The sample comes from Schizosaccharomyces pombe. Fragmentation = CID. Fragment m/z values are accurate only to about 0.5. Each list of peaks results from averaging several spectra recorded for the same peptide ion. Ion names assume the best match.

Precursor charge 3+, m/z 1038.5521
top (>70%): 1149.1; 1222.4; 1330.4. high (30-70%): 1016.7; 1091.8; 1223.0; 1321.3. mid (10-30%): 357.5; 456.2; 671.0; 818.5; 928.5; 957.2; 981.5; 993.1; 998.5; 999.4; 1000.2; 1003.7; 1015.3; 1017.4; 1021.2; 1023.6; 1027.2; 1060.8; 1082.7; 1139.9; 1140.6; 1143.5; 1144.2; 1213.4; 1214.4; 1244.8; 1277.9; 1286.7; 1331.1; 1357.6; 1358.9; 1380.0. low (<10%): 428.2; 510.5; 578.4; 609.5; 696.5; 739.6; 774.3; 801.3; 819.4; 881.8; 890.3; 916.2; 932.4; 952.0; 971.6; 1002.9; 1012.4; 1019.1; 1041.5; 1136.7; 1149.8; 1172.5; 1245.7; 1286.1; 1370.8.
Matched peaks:
| m/z | ion |
|---|---|
| 1222.4 | y22++ |
| 1149.1 | y21++ |
| 1091.8 | y20++ |
| 818.5 | b7+ |
| 1357.6 | y12+ |
| 1082.7 | y20-H2O++ |
| 928.5 | y8+ |
| 456.2 | b4+ |
| 1143.5 | y10+ |
| 801.3 | b7-NH3+ |
| 932.4 | b8+ |
| 1286.1 | y23++ |
| 819.4 | b7+ M+1 |
| 510.5 | y4+ |
| 428.2 | a4+ |
| 609.5 | y5+ |
Peptide: NELVSQFNTPPPTFAILTNTGVYVVVHR, probable
Chemical formula: C143H221N37O41
Share of listed intensity explained: 31%
Protein match: Probable nucleoporin C890.06 (SPAC890.06, Q9URX8)
Residues: 490-517
Order taken from the database: N1-V4, T9-I16, L17-T18, N19-T20, G21-Y23, V25-R28